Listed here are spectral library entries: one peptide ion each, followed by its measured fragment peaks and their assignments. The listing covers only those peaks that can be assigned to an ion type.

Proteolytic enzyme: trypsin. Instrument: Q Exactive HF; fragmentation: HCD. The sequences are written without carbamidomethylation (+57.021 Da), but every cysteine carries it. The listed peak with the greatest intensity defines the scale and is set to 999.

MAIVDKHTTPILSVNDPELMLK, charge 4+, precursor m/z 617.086
175.0897/134 <a2>
183.1496/145 <int. PI-CO>
187.1073/55 <int. SV>
199.1080/63 <int. TP>
201.1242/56 <int. LS>
203.0844/323 <b2>
211.1435/98 <int. PI>
227.1023/130 <int. PE>
230.0765/69 <int. ND>
260.1974/58 <y2>
316.1705/166 <b3>
324.2304/65 <int. PIL>
340.1871/119 <int. PEL>
365.7106/340 <y6²⁺>
391.2397/113 <y3>
504.3207/150 <y4>
584.3082/70 <int. PELML>
604.3286/190 <b11²⁺>
633.3631/162 <y5>
660.8709/161 <b12²⁺>
695.3796/320 <b13-H2O²⁺>
704.3762/162 <b13²⁺>
730.4155/999 <y6>
777.4039/61 <b7-H2O>
845.4440/210 <y7>
868.4529/124 <b16²⁺>
942.4662/84 <y8-NH3>
959.4822/378 <y8>
997.5167/139 <b9>
1207.6467/54 <b11>
Conf.: 98%

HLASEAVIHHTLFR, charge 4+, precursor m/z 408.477
120.0808/42 <immonium F>
143.1178/76 <int. AV-CO>
171.1131/53 <int. AV>
175.1186/80 <y1>
223.1545/298 <a2>
251.1494/720 <b2>
260.6283/35 <b5-H2O²⁺>
275.1230/120 <int. HH>
304.1757/249 <b3-H2O>
305.1620/44 <y2-NH3>
322.1859/298 <b3>
328.1871/122 <y5-H2O²⁺>
337.1920/199 <y5²⁺>
341.5332/43 <y8³⁺>
350.2195/70 <int. VIH>
388.2058/82 <int. IHH>
391.2083/311 <b4-H2O>
396.7157/228 <y6-H2O²⁺>
405.7212/701 <y6²⁺>
435.2699/68 <y3>
453.2562/59 <y7-H2O²⁺>
462.2630/383 <y7²⁺>
510.2631/51 <a5>
511.7978/285 <y8²⁺>
520.2503/160 <b5-H2O>
536.3176/399 <y4>
538.2574/392 <b5>
547.3162/248 <y9²⁺>
591.2887/97 <b6-H2O>
602.8272/69 <y10-H2O²⁺>
609.2983/339 <b6>
655.3691/148 <y5-H2O>
673.3769/999 <y5>
708.3599/61 <b7>
810.4340/262 <y6>
923.5262/42 <y7>
Conf.: 99%